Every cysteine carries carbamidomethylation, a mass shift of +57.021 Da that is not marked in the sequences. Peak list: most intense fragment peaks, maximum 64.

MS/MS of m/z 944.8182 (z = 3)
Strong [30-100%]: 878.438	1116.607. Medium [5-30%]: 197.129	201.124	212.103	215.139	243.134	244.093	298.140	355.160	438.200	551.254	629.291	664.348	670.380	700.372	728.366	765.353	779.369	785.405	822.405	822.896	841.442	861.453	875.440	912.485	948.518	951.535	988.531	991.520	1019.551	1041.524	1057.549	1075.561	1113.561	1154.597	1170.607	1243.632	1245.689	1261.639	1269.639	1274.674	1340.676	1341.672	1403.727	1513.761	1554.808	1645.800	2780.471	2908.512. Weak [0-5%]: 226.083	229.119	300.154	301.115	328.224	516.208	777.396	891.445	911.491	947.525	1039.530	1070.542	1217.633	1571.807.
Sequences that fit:
1. TLTQFHFLSWPAEGTPASTRPLLDF (0.99)
Mods: none
Molecular formula: C133H194N32O37
Monoisotopic mass: 2831.4283 Da
Error: +1.6 ppm
Share of listed intensity explained: 46%
Cleavages seen: 11 of 24
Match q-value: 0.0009
Protein match: Receptor-type tyrosine-protein phosphatase-like N (Ptprn, Q60673)
Protein's organism: Mus musculus
Residues whose order the peaks leave open: T1-L2, T3-H6, P11-A12, G14-T15, S18-F25
Identified fragments:
  197.13 b2-H2O
  201.12 internal-LS
  215.14 b2
  229.12 internal-LD
  298.14 internal-PAE
  355.16 internal-PAEG
  728.37 b6
  777.40 y15-H2O(2+)
  875.44 b7
  948.52 y8
  988.53 b8
  1019.55 y9
  1057.55 b9-H2O
  1075.56 b9
  1116.61 y10
  1243.63 b10-H2O
  1261.64 b10
  1274.67 y12
  1340.68 b11-H2O
  1341.67 b11-NH3
  1403.73 y13
  1571.81 y15

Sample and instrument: Source organism: Mus musculus. Conditions of this sample: strain: NOD; material: pancreatic islets. The digestion used trypsin. Data were collected on timsTOF. Multiply charged fragments may be listed at their singly charged m/z, since the data were charge-deconvoluted.